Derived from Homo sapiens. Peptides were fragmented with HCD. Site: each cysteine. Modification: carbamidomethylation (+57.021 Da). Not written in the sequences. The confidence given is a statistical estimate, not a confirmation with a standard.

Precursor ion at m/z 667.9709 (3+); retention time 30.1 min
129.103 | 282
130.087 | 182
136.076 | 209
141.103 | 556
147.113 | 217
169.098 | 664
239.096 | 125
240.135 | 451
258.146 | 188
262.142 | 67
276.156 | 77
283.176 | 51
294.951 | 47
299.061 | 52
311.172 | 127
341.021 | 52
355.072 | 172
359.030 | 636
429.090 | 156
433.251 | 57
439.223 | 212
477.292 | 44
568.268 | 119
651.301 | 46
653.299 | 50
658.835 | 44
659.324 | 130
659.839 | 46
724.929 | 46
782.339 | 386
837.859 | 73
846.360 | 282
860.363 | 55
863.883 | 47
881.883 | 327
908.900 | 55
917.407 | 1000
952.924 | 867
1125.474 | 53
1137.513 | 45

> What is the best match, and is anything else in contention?
PAAAQGMTREEYEEYQ(deam)K
Posterior probability: 99%

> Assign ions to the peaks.
y1-H2O+ (129.103); y1-NH3+ (130.087); imm(Y) (136.076); a2+ (141.103); y1+ (147.113); b2+ (169.098); b3+ (240.135); y2-H2O+ (258.146); y2+ (276.156); a4+ (283.176); b4+ (311.172); y4+ (568.268); b12++ (653.299); b14++ (782.339); y13-NH3++ (837.859); y13++ (846.360); y6+ (860.363); b15++ (863.883); y14++ (881.883); y15-NH3++ (908.900); y15++ (917.407); y16++ (952.924)

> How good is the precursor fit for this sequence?
The calculated m/z comes out at 667.9668, for an error of +6.1 ppm.